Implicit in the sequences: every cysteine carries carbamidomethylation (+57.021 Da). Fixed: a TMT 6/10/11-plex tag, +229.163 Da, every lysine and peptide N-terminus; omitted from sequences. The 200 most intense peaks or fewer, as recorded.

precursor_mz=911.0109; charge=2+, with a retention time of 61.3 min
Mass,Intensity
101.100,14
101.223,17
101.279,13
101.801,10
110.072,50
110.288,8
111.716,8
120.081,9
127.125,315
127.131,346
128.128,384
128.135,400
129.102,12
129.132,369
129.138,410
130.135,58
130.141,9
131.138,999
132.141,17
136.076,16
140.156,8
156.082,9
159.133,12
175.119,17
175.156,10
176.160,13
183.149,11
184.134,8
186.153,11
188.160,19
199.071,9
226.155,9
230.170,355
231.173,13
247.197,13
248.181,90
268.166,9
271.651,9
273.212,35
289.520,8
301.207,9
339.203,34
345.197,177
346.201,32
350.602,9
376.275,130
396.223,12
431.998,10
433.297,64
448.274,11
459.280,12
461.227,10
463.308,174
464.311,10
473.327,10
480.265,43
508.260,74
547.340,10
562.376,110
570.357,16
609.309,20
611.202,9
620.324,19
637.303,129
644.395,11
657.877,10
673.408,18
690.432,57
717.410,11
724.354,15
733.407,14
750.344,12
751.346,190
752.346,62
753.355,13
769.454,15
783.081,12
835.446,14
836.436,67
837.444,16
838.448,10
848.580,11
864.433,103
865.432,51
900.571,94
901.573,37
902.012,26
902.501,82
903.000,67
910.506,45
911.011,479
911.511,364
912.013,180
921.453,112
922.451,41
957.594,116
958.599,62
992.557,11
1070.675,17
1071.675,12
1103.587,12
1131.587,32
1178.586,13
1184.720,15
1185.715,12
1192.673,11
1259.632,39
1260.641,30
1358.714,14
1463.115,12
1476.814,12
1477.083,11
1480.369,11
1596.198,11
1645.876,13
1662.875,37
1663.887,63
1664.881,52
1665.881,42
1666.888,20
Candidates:
1. DYENLGPLQVSK [99%]
Modifications: only the fixed ones | Formula: C76[13C]8H135N17[15N]2O25 | Monoisotopic mass: 1820.0086 Da | Mass error: -0.7 ppm | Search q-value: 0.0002 | Precursor neutral mass: 1820.007 Da | Order not shown by the fragments: P7-L8
What each peak is: 376.275 -> y1, 463.308 -> y2, 562.376 -> y3, 690.432 -> y4, 900.571 -> y6, 957.594 -> y7, 1070.675 -> y8, 1184.720 -> y9, 1476.814 -> y11, 345.197 -> b1, 508.260 -> b2, 637.303 -> b3, 751.346 -> b4, 864.433 -> b5, 921.453 -> b6, 1131.587 -> b8, 1358.714 -> b10, 673.408 -> y4-NH3, 480.265 -> a2, 609.309 -> a3, 836.436 -> a5, 1103.587 -> a8, 902.012 -> precursor-H2O 2+, 902.501 -> precursor-NH3 2+, 911.011 -> precursor 2+, 268.166 -> LGP internal, 339.203 -> PLQ internal, 396.223 -> GPLQ internal, 136.076 -> imm Y, 230.170 -> tag ion, 127.125 -> tag reporter, 127.131 -> tag reporter, 128.128 -> tag reporter, 128.135 -> tag reporter, 129.132 -> tag reporter, 129.138 -> tag reporter, 130.135 -> tag reporter, 130.141 -> tag reporter, 131.138 -> tag reporter, 132.141 -> tag reporter 13C, 231.173 -> tag ion 13C, 346.201 -> b1 13C, 464.311 -> y2 13C, 752.346 -> b4 13C, 753.355 -> b4 13C2, 837.444 -> a5 13C, 838.448 -> a5 13C2, 865.432 -> b5 13C, 901.573 -> y6 13C, 903.000 -> precursor-NH3 2+ 13C, 911.511 -> precursor 2+ 13C, 912.013 -> precursor 2+ 13C2, 922.451 -> b6 13C, 958.599 -> y7 13C, 1071.675 -> y8 13C, 1185.715 -> y9 13C

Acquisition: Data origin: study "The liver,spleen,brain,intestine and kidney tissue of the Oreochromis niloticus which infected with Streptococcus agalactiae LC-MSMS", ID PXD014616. Species of origin: Oreochromis niloticus niloticus. The sample: fraction: 10. Digested with trypsin. Instrument and fragmentation method: Q Exactive, HCD.